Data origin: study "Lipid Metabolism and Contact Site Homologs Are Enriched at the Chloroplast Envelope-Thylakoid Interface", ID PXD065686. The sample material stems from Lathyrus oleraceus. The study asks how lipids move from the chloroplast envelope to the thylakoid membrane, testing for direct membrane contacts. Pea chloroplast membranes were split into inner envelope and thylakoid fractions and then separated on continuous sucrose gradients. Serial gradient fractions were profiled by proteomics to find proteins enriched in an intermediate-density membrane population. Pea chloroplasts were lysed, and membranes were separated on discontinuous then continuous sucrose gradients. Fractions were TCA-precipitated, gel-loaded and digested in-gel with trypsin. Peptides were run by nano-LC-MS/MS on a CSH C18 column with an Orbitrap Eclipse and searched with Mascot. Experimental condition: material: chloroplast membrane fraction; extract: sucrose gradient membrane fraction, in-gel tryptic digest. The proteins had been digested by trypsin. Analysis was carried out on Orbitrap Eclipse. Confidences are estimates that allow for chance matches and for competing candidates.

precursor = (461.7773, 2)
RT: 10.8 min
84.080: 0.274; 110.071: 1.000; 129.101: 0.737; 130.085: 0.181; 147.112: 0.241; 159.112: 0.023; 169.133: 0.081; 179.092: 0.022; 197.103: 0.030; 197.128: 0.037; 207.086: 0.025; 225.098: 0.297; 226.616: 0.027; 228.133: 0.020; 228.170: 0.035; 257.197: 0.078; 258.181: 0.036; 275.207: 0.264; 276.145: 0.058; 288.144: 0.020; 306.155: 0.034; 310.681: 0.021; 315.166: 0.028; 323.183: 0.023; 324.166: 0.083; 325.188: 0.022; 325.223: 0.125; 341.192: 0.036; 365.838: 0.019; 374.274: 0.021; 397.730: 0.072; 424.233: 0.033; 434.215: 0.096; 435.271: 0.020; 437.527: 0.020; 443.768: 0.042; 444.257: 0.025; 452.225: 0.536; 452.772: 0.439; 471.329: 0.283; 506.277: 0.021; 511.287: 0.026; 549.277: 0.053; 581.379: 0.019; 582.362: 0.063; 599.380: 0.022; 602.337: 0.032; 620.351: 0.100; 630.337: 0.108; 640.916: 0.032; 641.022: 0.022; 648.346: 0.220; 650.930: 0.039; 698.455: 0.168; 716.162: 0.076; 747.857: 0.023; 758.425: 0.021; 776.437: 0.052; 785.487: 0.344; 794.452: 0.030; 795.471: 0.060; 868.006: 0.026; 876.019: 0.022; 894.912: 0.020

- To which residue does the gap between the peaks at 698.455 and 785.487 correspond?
  Between the peaks lies a gap of 87.032, matching serine (S), for which the residue mass is 87.032.

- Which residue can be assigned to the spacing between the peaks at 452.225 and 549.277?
  The separation is 97.052, consistent with proline (P) at residue mass 97.053.

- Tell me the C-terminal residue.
  K, that is, lysine.

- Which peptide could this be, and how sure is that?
  1. HSVQPVKK: 99%

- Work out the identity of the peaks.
  y1+	147.112
y2+	275.207
y3+	374.274
y4+	471.329
y6+	698.455
y7+	785.487
b2+	225.098
b3+	324.166
b4+	452.225
b4++	226.616
b5+	549.277
b6+	648.346
b7+	776.437
y1-H2O+	129.101
y1-NH3+	130.085
y2-H2O+	257.197
y2-NH3+	258.181
y5-NH3+	582.362
b2-H2O+	207.086
b3-H2O+	306.155
b4-H2O+	434.215
b6-H2O+	630.337
b7-H2O+	758.425
a2+	197.103
a4+	424.233
a6+	620.351
parent-H2O++	452.772
int. PV-CO	169.133
int. PV	197.128
int. VQ	228.133
int. VK	228.170
int. SVQ	315.166
int. VQP	325.188
int. PVK	325.223
Imm-K-NH3	84.080
Imm-H	110.071

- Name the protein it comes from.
  Rho termination factor-like N-terminal domain-containing protein (KIW84_061499, A0A9D5A4I8, Pisum sativum), residues 180 to 187 (shared; other genes: 1).

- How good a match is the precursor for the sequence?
  The m/z should be 461.7771 in theory, so the error is +0.5 ppm.

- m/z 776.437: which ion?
  The peak at m/z 776.437 comes from b7+, that is, the first 7 residues (HSVQPVK), charge 1+.

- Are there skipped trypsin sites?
  1, located after K7.